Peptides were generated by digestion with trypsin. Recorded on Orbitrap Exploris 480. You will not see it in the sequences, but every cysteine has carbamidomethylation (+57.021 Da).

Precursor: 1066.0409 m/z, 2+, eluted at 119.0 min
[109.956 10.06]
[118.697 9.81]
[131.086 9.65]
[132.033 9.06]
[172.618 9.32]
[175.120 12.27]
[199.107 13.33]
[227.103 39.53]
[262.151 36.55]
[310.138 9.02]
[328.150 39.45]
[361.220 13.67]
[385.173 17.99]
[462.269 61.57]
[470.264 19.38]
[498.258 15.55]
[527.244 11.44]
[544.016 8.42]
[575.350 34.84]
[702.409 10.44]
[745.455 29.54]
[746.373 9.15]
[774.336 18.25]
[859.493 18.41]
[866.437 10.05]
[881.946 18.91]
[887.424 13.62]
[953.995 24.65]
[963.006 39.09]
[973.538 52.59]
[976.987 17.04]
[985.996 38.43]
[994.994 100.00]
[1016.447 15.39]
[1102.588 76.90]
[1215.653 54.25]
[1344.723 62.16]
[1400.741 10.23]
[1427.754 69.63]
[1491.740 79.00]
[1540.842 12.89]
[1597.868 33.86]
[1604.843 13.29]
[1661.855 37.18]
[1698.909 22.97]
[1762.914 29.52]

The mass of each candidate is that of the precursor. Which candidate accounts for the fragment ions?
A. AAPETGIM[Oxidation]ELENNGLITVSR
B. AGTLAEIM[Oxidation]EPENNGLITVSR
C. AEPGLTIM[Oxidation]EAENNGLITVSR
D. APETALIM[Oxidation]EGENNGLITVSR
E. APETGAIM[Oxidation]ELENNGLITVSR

Result: A, AAPETGIM[Oxidation]ELENNGLITVSR.

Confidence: 99%
Explained peaks: 994.99 y_18^2+, 1491.74 y_13, 1102.59 y_10, 1427.75 y_13-CH4SO, 1344.72 y_12, 462.27 y_4, 1215.65 y_11, 973.54 y_9, 227.10 internal PE, 328.15 internal PET, 963.01 y_18-CH4SO^2+, 986.00 y_18-H2O^2+, 1661.86 y_15, 262.15 y_2, 575.35 y_5, 745.46 y_7, 1762.91 y_16, 1698.91 y_16-CH4SO, 881.95 y_16^2+, 859.49 y_8, 385.17 internal PETG, 498.26 internal PETGI, 361.22 y_3, 199.11 internal PE-CO, 1604.84 y_14, 175.12 y_1, 527.24 b_6, 746.37 y_13^2+, 310.14 internal PET-H2O